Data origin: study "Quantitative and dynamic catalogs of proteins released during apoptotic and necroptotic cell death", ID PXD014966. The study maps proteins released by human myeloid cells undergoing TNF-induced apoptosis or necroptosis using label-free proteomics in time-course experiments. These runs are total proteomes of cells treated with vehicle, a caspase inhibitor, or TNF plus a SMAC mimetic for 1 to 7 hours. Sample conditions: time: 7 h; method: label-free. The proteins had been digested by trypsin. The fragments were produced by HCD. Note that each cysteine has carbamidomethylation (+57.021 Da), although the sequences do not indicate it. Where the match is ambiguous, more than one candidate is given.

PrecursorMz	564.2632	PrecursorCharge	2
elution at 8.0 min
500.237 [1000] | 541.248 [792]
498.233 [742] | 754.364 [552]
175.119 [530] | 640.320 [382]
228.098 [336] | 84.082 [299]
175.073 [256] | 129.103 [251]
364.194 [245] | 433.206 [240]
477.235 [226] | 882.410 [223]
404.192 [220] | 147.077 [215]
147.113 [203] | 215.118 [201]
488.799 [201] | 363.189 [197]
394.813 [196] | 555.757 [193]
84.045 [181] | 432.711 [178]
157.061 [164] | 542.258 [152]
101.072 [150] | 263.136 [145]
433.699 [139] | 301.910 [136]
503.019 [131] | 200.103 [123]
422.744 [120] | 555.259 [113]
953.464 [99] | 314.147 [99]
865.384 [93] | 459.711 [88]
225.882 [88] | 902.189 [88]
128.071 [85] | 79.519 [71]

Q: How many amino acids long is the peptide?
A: 10 residues long.

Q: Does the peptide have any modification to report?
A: No modifications to list.

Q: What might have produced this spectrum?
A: {"SSAQNVHNDR": "99%"}

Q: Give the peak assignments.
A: 84.045 is Imm-Q-NH3; 101.072 is Imm-Q; 147.077 is a2; 157.061 is b2-H2O; 175.073 is b2; 175.119 is y1; 200.103 is int(AQ); 228.098 is b3-H2O; 314.147 is int(AQN); 404.192 is y3; 432.711 is y7-H2O^2+; 433.206 is y7-NH3^2+; 477.235 is y8^2+; 541.248 is y4; 555.259 is prec-H2O^2+; 555.757 is prec-NH3^2+; 640.320 is y5; 754.364 is y6; 865.384 is y7-NH3; 882.410 is y7; 953.464 is y8

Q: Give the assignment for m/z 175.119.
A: m/z 175.119 is y1: the last residue (R), charge 1+.

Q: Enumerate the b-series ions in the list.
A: b2.